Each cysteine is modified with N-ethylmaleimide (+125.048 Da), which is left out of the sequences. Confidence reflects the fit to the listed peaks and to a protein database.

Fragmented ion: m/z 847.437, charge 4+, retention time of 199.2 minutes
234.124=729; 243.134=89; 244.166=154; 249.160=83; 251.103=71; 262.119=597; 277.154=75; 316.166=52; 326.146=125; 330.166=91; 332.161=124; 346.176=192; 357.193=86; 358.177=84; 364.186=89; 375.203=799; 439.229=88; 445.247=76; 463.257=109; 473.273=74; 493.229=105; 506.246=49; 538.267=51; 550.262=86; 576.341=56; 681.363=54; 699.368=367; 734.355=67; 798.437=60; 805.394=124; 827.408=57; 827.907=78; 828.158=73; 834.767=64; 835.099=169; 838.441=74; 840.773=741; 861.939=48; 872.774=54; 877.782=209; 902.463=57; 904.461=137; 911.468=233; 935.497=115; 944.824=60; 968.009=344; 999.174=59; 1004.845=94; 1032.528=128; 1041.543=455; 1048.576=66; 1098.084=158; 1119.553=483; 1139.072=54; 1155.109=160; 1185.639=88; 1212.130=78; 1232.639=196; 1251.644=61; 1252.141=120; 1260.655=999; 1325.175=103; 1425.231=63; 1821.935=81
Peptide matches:
1) NFLYSLEPNNLFLEQEHIHLHVPEGATPK, secure
Modified residues: none
Chemical formula: C156H232N40O45
Theoretical neutral mass: 3385.7095 Da
Intensity explained: 75%
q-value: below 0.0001
Neutral mass: 3385.719 Da
Fragment matches:
| m/z | ion |
|---|---|
| 244.166 | y2 |
| 473.273 | y5 |
| 699.368 | y7 |
| 798.437 | y8 |
| 935.497 | y9 |
| 1048.576 | y10 |
| 1185.639 | y11 |
| 1821.935 | y16 |
| 911.468 | y16++ |
| 968.009 | y17++ |
| 1041.543 | y18++ |
| 1098.084 | y19++ |
| 1155.109 | y20++ |
| 1212.130 | y21++ |
| 1260.655 | y22++ |
| 840.773 | y22+++ |
| 1325.175 | y23++ |
| 1425.231 | y25++ |
| 1004.845 | y26+++ |
| 262.119 | b2 |
| 375.203 | b3 |
| 538.267 | b4 |
| 681.363 | y7-H2O |
| 902.463 | y16-H2O++ |
| 1251.644 | y22-H2O++ |
| 1252.141 | y22-NH3++ |
| 357.193 | b3-H2O |
| 358.177 | b3-NH3 |
| 234.124 | a2 |
| 243.134 | internal LE |
| 249.160 | internal LY-CO |
| 251.103 | internal YS |
| 277.154 | internal LY |
| 326.146 | internal PNN |
| 330.166 | internal SLE |
| 346.176 | internal LYS-H2O |
| 364.186 | internal LYS |
| 439.229 | internal PNNL |
| 493.229 | internal YSLE |

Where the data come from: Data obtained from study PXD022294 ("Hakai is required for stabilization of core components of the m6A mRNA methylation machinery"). Origin (species): Drosophila melanogaster. Digestion enzyme: trypsin. Tandem mass spectra were obtained on Q Exactive Plus by means of HCD fragmentation.